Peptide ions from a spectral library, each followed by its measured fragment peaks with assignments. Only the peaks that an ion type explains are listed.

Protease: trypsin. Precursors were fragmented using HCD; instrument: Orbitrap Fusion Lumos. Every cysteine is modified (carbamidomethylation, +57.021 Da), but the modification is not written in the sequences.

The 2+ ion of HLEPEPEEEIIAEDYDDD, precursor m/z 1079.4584
peak 364.099 8 [y3]
peak 394.126 7 [int(DYD)]
peak 509.152 7 [y4-H2O]
peak 527.163 12 [y4]
peak 602.282 6 [b10 2+]
peak 606.290 18 [b5]
peak 642.191 22 [y5]
peak 658.823 9 [b11 2+]
peak 771.233 18 [y6]
peak 824.259 6 [y7-H2O]
peak 842.271 52 [y7]
peak 955.354 25 [y8]
peak 961.424 7 [b8]
peak 1068.437 7 [y9]
peak 1203.556 38 [b10]
peak 1316.633 100 [b11]
peak 1387.678 28 [b12]
peak 1516.722 28 [b13]
peak 1552.621 8 [y13]
peak 1631.749 10 [b14]
peak 1632.747 12 [b14 isotope]
Estimated confidence: 0.99

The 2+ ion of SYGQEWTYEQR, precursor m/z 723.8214
peak 136.076 22 [Imm-Y]
peak 158.093 3 [y1-NH3]
peak 159.092 5 [Imm-W]
peak 175.119 16 [y1]
peak 186.088 13 [int(GQ)]
peak 223.108 100 [a2]
peak 240.098 7 [int(QE-H2O)]
peak 251.103 22 [b2]
peak 258.109 8 [int(QE)]
peak 286.152 6 [y2-NH3]
peak 303.178 26 [y2]
peak 308.125 7 [b3]
peak 315.131 8 [int(GQE)]
peak 349.151 3 [int(YGQ)]
peak 432.221 11 [y3]
peak 436.184 3 [b4]
peak 565.227 4 [b5]
peak 595.285 23 [y4]
peak 696.333 45 [y5]
peak 865.391 4 [y6-NH3]
peak 882.413 56 [y6]
peak 993.445 8 [y7-H2O]
peak 1011.456 39 [y7]
peak 1122.492 3 [y8-NH3]
peak 1139.516 6 [y8]
peak 1179.512 7 [y9-NH3]
peak 1196.537 37 [y9]
Estimated confidence: 0.99

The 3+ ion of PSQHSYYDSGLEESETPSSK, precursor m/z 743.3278
peak 129.103 15 [y1-H2O]
peak 136.076 28 [Imm-Y]
peak 143.118 8 [int(GL-CO)]
peak 147.113 7 [y1]
peak 171.113 5 [int(GL)]
peak 185.093 7 [b2]
peak 199.072 5 [int(ES-H2O)]
peak 213.088 7 [int(ET-H2O)]
peak 215.140 5 [int(LE-CO)]
peak 216.135 4 [y2-H2O]
peak 217.083 8 [int(ES)]
peak 231.098 9 [int(ET)]
peak 234.146 14 [y2]
peak 241.083 14 [int(EE-H2O)]
peak 243.135 6 [int(LE)]
peak 259.093 11 [int(EE)]
peak 279.098 5 [int(YD)]
peak 313.152 8 [b3]
peak 318.131 5 [int(SET)]
peak 321.178 10 [y3]
peak 400.220 11 [y4-H2O]
peak 418.231 100 [y4]
peak 422.216 6 [a4]
peak 450.210 9 [b4]
peak 489.703 15 [b8 2+]
peak 501.269 5 [y5-H2O]
peak 519.232 6 [b5-H2O]
peak 519.278 31 [y5]
peak 524.209 4 [b9-H2O 2+]
peak 533.219 5 [b9 2+]
peak 537.243 11 [b5]
peak 552.725 13 [b10-H2O 2+]
peak 561.730 14 [b10 2+]
peak 630.313 5 [y6-H2O]
peak 648.322 12 [y6]
peak 682.297 10 [b6-H2O]
peak 700.308 13 [b6]
peak 717.344 6 [y7-H2O]
peak 735.354 45 [y7]
peak 846.388 13 [y8-H2O]
peak 863.373 10 [b7]
peak 864.397 44 [y8]
peak 960.389 4 [b8-H2O]
peak 975.428 16 [y9-H2O]
peak 978.398 15 [b8]
peak 993.440 40 [y9]
peak 1065.429 5 [b9]
peak 1104.442 16 [b10-H2O]
peak 1122.453 41 [b10]
peak 1163.548 4 [y11]
peak 1235.537 9 [b11]
Estimated confidence: 0.99